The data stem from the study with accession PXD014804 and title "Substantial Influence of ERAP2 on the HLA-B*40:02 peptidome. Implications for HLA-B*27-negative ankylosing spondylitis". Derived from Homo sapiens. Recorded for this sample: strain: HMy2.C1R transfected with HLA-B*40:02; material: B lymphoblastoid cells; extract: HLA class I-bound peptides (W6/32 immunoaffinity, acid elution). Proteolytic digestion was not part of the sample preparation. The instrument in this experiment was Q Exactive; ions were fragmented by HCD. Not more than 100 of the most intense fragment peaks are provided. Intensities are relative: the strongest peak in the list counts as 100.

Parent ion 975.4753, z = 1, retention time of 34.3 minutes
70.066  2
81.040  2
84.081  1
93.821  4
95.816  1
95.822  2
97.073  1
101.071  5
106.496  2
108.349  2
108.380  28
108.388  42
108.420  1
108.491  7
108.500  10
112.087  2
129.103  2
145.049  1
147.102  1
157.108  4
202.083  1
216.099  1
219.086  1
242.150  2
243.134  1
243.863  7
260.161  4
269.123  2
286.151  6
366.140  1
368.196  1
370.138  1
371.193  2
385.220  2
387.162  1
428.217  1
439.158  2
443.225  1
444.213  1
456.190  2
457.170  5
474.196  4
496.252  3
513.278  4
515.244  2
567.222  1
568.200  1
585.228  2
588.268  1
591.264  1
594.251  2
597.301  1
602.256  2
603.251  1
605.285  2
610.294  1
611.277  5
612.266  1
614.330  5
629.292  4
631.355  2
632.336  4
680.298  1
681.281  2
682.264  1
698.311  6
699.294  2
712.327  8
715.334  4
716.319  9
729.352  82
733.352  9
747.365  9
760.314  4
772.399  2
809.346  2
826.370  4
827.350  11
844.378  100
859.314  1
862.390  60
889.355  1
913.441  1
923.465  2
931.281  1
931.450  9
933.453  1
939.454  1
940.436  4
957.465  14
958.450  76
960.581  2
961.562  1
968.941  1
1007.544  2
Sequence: LEQGSNSQL, strong, 95%
Modifications: none
Share of listed intensity explained: 51%
Backbone bonds with an ion: 8 of 8
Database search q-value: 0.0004
Protein match: Cyclic AMP-dependent transcription factor ATF-6 alpha (ATF6, P18850)
Location: 514-522
Species: Homo sapiens
Stretches of unproven order: none
What each peak is: {"260.16": "y(2) +QL", "605.29": "y(6)", "733.35": "y(7) +Q", "862.39": "y(8) +E", "243.13": "b(2) +LE", "371.19": "b(3) +Q", "428.22": "b(4) +G", "515.24": "b(5) +S", "629.29": "b(6) +N", "716.32": "b(7) +S", "844.38": "b(8) +Q", "242.15": "y(2)-H2O", "443.23": "y(4)-H2O", "444.21": "y(4)-NH3", "588.27": "y(6)-NH3", "715.33": "y(7)-H2O", "611.28": "b(6)-H2O", "612.27": "b(6)-NH3", "698.31": "b(7)-H2O", "699.29": "b(7)-NH3", "826.37": "b(8)-H2O", "827.35": "b(8)-NH3", "957.47": "parent-H2O", "958.45": "parent-NH3", "202.08": "internal SN", "216.10": "internal SQ", "387.16": "internal QGSN", "101.07": "Q immonium"}